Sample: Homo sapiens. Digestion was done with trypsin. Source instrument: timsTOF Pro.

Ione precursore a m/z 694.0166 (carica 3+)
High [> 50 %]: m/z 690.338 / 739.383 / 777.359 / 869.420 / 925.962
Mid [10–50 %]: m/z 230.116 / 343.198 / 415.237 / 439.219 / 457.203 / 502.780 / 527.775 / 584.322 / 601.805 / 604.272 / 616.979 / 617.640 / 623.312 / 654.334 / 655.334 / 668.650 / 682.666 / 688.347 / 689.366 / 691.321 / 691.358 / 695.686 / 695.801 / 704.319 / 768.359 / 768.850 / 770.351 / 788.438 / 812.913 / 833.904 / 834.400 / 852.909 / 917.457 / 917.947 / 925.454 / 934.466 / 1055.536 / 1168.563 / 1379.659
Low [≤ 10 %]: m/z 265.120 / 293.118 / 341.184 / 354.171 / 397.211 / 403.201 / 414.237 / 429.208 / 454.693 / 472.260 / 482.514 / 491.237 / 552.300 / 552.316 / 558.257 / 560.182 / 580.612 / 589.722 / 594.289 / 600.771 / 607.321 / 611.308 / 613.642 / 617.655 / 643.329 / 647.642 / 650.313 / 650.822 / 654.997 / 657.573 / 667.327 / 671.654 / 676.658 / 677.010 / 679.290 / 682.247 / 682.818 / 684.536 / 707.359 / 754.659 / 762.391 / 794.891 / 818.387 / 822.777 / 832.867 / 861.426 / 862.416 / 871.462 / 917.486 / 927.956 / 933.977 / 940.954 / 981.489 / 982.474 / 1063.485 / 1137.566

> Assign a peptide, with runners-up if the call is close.
TQIAIC[Propionamide]PNNHEVHIYEK
Estimated confidence: 99%

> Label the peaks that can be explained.
230.12 = b2 | 343.20 = b3 | 397.21 = b4-NH3 | 414.24 = b4 | 439.22 = y3 | 472.26 = int(IAIC[Propionamide]) | 527.78 = y8²⁺ | 552.30 = y4 | 688.35 = precursor-NH3³⁺ | 689.37 = y5 | 690.34 = y11²⁺ | 691.32 = int(PNNHEV) | 768.36 = y12-H2O²⁺ | 768.85 = y12-NH3²⁺ | 777.36 = y12²⁺ | 788.44 = y6 | 812.91 = b14-NH3²⁺ | 833.90 = y13²⁺ | 834.40 = y13²⁺ iso1 | 869.42 = y14²⁺ | 917.46 = y15-NH3²⁺ | 917.49 = y7 | 925.96 = y15²⁺ | 981.49 = y16-NH3²⁺ | 1168.56 = y9 | 1379.66 = y11

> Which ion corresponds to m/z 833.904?
m/z 833.904, ion y13²⁺, the last 13 residues (ICPNNHEVHIYEK), charge 2+.

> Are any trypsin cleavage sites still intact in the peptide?
None.